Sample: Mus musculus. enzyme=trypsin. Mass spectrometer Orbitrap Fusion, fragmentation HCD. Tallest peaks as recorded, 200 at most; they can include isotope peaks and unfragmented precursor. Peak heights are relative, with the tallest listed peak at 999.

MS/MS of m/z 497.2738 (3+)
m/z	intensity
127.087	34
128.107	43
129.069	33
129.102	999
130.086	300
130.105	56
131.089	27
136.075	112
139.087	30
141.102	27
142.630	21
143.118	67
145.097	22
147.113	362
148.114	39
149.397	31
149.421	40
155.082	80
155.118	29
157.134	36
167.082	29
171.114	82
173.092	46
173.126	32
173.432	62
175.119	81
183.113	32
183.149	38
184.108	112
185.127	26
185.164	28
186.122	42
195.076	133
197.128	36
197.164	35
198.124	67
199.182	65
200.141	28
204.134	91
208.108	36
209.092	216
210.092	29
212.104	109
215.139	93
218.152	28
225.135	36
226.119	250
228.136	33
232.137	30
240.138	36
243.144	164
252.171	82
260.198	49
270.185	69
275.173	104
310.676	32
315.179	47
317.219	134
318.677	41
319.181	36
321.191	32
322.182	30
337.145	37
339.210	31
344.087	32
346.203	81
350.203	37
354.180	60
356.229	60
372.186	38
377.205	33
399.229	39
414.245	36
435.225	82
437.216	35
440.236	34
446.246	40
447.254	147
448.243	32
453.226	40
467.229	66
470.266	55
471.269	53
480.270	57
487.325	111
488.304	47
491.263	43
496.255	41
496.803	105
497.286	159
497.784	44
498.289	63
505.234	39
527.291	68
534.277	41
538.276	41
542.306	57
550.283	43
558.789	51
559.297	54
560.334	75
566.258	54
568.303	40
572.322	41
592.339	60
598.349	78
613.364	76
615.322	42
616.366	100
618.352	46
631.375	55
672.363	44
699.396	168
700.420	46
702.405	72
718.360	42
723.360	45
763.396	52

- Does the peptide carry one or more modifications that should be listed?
  Yes. Modification entry: oxidation on M7.

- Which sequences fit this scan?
  #1 NKLENKM[+15.9949]EGIGLK | 0.99

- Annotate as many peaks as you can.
  129.102 = y1-H2O | 130.086 = y1-NH3 | 130.105 = y1-H2O isotope | 131.089 = y1-NH3 isotope | 147.113 = y1 | 148.114 = y1 isotope | 225.135 = b2-H2O | 226.119 = b2-NH3 | 228.136 = internal GIG | 243.144 = b2 | 260.198 = y2 | 317.219 = y3 | 356.229 = b3 | 372.186 = internal ENK | 446.246 = y8++ | 487.325 = y5 | 491.263 = parent-H2O+++ | 558.789 = y10-H2O++ | 598.349 = y6-H2O | 615.322 = y11-H2O++ | 616.366 = y6 | 672.363 = b12++ | 763.396 = y7

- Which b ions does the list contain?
  b2, b3 and b12.